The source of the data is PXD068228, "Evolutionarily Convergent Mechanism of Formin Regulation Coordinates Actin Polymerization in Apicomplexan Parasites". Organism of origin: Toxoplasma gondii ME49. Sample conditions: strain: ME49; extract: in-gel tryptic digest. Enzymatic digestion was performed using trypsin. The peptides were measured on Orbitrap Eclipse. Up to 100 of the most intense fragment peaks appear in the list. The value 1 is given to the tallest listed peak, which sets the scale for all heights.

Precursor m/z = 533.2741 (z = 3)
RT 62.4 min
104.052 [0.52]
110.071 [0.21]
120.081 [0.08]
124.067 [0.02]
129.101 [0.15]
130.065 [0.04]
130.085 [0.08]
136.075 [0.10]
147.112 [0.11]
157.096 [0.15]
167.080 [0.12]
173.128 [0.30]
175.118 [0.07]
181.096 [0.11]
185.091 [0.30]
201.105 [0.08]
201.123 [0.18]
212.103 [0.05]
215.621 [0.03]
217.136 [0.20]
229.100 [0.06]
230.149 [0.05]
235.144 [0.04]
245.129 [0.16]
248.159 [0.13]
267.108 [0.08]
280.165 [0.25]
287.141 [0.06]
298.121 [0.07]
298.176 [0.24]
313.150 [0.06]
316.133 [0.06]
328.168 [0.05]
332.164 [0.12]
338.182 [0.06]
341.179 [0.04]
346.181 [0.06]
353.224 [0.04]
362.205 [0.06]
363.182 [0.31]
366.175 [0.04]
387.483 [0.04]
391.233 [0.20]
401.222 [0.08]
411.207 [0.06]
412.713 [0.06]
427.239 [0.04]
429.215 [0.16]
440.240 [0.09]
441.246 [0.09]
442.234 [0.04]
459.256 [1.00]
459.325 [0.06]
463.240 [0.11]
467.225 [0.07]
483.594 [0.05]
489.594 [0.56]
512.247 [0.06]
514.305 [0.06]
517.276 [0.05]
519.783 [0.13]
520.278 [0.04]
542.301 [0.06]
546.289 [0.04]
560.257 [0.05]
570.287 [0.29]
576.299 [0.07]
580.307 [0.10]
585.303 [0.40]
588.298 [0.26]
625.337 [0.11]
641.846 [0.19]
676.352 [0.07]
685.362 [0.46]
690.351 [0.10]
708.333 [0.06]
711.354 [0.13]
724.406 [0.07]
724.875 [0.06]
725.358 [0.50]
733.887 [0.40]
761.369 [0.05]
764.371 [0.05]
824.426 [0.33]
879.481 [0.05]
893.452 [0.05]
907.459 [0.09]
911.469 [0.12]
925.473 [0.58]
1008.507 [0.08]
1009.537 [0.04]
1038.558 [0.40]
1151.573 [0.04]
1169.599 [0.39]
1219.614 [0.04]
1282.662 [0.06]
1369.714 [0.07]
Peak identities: 147.112 y1 | 248.159 y2 | 362.205 y3 | 459.256 y4 | 588.298 y5 | 725.358 y6 | 363.182 y6²⁺ | 824.426 y7 | 412.713 y7²⁺ | 925.473 y8 | 463.240 y8²⁺ | 1038.558 y9 | 519.783 y9²⁺ | 1169.599 y10 | 585.303 y10²⁺ | 641.846 y11²⁺ | 1369.714 y12 | 685.362 y12²⁺ | 733.887 y13²⁺ | 489.594 y13³⁺ | 229.100 b2 | 316.133 b3 | 429.215 b4 | 560.257 b5 | 570.287 b10²⁺ | 129.101 y1-H2O | 130.085 y1-NH3 | 230.149 y2-H2O | 441.246 y4-H2O | 442.234 y4-NH3 | 708.333 y6-NH3 | 907.459 y8-H2O | 576.299 y10-H2O²⁺ | 676.352 y12-H2O²⁺ | 724.875 y13-H2O²⁺ | 298.121 b3-H2O | 411.207 b4-H2O | 201.105 a2 | 401.222 a4 | 157.096 internal-PS-CO | 167.080 internal-PS-H2O | 173.128 internal-SI-CO | 185.091 internal-PS | 201.123 internal-SI | 212.103 internal-PN | 267.108 internal-HE | 280.165 internal-PSI-H2O | 298.176 internal-PSI | 313.150 internal-PNT | 328.168 internal-MLT-H2O | 332.164 internal-SIM | 338.182 internal-TVH | 346.181 internal-MLT | 366.175 internal-VHE | 467.225 internal-TVHE | 542.301 internal-PSIML | 104.052 imm. M | 110.071 imm. H
Potential peptides: {"MPSIMLTVHEPNTK": "99%"}
Modifications: none; Elemental formula: C69H116N18O21S2; Calculated monoisotopic mass: 1596.8004 Da; Explained intensity: 80%; Cleavages seen: 13 of 13; From protein: SAG-related sequence SRS44 (SRS44, S8EZL1); Order taken from the database: none